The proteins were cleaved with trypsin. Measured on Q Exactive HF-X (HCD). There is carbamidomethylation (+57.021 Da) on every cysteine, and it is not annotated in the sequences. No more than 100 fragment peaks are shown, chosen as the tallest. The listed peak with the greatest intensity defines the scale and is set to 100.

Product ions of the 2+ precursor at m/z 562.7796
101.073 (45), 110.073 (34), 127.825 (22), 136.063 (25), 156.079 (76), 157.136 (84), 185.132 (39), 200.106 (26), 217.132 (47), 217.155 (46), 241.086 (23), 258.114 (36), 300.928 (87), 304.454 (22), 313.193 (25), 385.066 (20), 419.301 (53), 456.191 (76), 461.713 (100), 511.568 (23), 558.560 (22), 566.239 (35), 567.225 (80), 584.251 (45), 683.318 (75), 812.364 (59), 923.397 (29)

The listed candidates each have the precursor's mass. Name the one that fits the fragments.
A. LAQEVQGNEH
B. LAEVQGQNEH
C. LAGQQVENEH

Answer: A

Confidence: almost certain, 99%
Fragment matches: 101.073 (Imm-Q), 110.073 (Imm-H), 156.079 (y1), 157.136 (a2), 185.132 (b2), 200.106 (internal-AQ), 258.114 (internal-QE), 313.193 (b3), 456.191 (y4), 461.713 (y8-H2O++), 566.239 (y5-H2O), 567.225 (y5-NH3), 584.251 (y5), 683.318 (y6), 812.364 (y7), 923.397 (y8-NH3)